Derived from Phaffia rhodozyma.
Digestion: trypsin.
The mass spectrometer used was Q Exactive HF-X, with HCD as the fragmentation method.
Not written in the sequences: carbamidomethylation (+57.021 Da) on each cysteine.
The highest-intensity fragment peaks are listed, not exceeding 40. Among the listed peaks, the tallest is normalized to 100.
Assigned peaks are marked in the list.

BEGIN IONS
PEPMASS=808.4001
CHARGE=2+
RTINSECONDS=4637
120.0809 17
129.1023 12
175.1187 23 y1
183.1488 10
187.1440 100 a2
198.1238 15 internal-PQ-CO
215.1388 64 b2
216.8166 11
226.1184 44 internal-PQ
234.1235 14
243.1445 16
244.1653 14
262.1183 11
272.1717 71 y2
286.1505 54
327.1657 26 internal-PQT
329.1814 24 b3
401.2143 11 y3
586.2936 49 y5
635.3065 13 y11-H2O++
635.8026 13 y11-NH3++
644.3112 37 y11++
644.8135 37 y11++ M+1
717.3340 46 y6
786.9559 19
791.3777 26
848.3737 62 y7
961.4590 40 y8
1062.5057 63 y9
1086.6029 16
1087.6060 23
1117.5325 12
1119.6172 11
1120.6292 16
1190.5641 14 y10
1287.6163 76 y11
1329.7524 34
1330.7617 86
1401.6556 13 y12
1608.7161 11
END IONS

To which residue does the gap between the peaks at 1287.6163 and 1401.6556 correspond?
The gap is 114.0393, which matches asparagine (N), residue mass 114.0429.

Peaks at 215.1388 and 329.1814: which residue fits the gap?
Peak-to-peak difference 114.0426; matches asparagine (N), residue mass 114.0429.

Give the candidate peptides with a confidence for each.
TINPQTLMMGQEPR (high, 99%)